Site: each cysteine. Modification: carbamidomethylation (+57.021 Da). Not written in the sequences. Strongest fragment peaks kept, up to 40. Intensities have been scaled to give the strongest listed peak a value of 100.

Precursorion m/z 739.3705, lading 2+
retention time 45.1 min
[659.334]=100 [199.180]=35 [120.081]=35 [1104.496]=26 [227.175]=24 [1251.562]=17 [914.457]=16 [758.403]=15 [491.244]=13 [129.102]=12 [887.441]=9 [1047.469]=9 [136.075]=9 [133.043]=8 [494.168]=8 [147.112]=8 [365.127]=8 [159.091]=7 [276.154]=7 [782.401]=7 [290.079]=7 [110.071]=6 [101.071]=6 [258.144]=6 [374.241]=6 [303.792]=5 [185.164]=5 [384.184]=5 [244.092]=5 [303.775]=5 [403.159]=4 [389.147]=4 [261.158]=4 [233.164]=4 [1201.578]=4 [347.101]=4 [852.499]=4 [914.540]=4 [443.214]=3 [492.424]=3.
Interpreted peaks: y1 +K = 147.112, y2 +E = 276.154, y4 +SQ = 491.244, y6 +PA = 659.334, y7 +V = 758.403, y8 +E = 887.441, y9 +C = 1047.469, y10 +G = 1104.496, y11 +F = 1251.562, b2 +LL = 227.175, b3 +F = 374.241, y1-H2O = 129.102, y2-H2O = 258.144, a2 = 199.180, int. LF-CO = 233.164, int. LF = 261.158, int. CE = 290.079, int. GCE = 347.101, int. FGC = 365.127, int. PASQ = 384.184, int. CEV = 389.147, int. FGCE = 494.168, imm Q = 101.071, imm F = 120.081, imm C(cam) = 133.043
Candidates:
1. LLFGCEVPASQEK	99%
Modifications: only the fixed ones
Formula: C65H104N16O21S
Calculated mass: 1476.7283 Da
Precursor mass error: -1.2 ppm
Share of listed intensity explained: 81%
Bonds covered: 9 of 12
Source protein: Peptidyl-glycine alpha-amidating monooxygenase B-like isoform X1 (LOC116290559, A0A6P8HEP5)
Position in protein: 96-108
Measured neutral mass: 1476.726 Da

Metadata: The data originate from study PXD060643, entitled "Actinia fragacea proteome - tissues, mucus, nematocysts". Sample from Actinia fragacea. Sample conditions: extract: SDT buffer protein extract, trypsin digest. Digestion was done with trypsin. Mass spectrometer: Q Exactive HF. Fragmentation method: HCD.